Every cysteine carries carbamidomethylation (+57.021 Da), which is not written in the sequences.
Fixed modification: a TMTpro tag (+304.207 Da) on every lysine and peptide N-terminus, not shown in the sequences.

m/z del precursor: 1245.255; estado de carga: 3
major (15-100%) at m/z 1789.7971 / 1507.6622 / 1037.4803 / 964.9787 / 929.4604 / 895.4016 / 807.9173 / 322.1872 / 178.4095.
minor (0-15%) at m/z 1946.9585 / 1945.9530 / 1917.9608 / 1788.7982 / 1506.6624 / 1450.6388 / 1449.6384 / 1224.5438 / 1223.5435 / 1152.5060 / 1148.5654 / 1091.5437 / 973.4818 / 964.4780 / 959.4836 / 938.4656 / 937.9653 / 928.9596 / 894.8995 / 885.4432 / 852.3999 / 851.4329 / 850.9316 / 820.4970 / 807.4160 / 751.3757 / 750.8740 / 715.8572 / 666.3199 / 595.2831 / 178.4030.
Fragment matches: {"y2": 322.1872, "y5": 595.2831, "y6": 666.3199, "b11 2+": 750.8740, "b11 2+ M+1": 751.3757, "b12 2+": 807.4160, "b12 2+ M+1": 807.9173, "b13 2+": 850.9316, "b13 2+ M+1": 851.4329, "y7": 852.3999, "b14-H2O 2+": 885.4432, "y17 2+": 894.8995, "y17 2+ M+1": 895.4016, "b15-H2O 2+": 928.9596, "b15-H2O 2+ M+1": 929.4604, "b15 2+": 937.9653, "b15 2+ M+1": 938.4656, "b16-H2O 2+": 964.4780, "b16-H2O 2+ M+1": 964.9787, "b16 2+": 973.4818, "y9": 1037.4803, "b6": 1091.5437, "b7": 1148.5654, "y10": 1152.5060, "y11": 1223.5435, "y11 M+1": 1224.5438, "y13": 1449.6384, "y13 M+1": 1450.6388, "y14": 1506.6624, "y14 M+1": 1507.6622, "y17": 1788.7982, "y17 M+1": 1789.7971, "a16": 1917.9608, "b16": 1945.9530, "b16 M+1": 1946.9585}
Candidate sequences:
1) DRWEEAGPPSALSSSAPGQGPEADGQWASADFR, confident
PTMs: only the fixed ones
From protein: Death-inducer obliterator 1 (DIDO1, Q9BTC0)
Residues: 2039-2071
Observed mass: 3732.743 Da
Order taken from the database: D1-A6, P8-A11, P17-Q19, P21-E22, G25-Q26, S29-D31, F32-R33

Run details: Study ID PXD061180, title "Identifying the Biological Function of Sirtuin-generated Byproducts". The sample was obtained from Homo sapiens. The sample: strain: HCT116; material: cell lysate; extract: soluble fraction after 48-58 °C heat gradient; multiplexed treatments: water control, O-acetyl-ADP-ribose, ADP-ribose, nicotinamide, NAD, AMP (1 mM each). Digestion was done with trypsin. Note that the data were acquired on Orbitrap Fusion Lumos with HCD fragmentation.